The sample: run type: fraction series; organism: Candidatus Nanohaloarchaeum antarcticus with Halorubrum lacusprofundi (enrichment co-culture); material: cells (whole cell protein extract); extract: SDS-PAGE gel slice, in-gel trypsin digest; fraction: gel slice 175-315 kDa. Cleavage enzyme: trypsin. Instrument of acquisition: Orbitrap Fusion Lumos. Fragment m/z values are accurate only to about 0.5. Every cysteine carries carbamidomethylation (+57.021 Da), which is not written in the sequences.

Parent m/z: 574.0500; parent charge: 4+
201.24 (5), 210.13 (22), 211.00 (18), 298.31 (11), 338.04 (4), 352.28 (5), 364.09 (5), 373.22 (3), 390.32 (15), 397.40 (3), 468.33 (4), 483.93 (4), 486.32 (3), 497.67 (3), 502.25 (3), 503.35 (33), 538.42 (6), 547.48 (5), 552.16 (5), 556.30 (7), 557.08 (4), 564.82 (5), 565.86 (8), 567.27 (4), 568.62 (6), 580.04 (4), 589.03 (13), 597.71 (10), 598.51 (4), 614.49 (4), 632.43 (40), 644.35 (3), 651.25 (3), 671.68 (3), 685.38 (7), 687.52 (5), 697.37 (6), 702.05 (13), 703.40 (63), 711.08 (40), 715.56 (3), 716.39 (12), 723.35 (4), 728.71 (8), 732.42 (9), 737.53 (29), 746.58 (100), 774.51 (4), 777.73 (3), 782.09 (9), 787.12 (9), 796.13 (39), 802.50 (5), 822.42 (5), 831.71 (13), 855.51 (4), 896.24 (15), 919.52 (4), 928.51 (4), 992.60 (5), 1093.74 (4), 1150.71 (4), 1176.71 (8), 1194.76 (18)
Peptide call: EVVEERLHTTPEAVAELNTR (prob. 99%)
Molecular formula: C97H161N29O35
Theoretical neutral mass: 2292.1710 Da
Precursor error: -0.0 ppm
Matched intensity: 70%
Bond coverage: 9 of 19
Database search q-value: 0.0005
Fragment annotation: y3 = 390.32, y4 = 503.35, y5 = 632.43, y6 = 703.40, y6²⁺ = 352.28, y7 = 802.50, b8 = 992.60, b9 = 1093.74, b9²⁺ = 547.48, b10 = 1194.76, b12²⁺ = 711.08, b13²⁺ = 746.58, b14²⁺ = 796.13, b15²⁺ = 831.71, b16²⁺ = 896.24, y3-NH3 = 373.22, y4-NH3 = 486.32, y5-H2O = 614.49, y6-H2O = 685.38, b10-H2O = 1176.71, b10-H2O²⁺ = 589.03, b12-H2O²⁺ = 702.05, b13-H2O²⁺ = 737.53, b14-H2O²⁺ = 787.12, a2 = 201.24, b10²⁺ or b16³⁺ = 597.71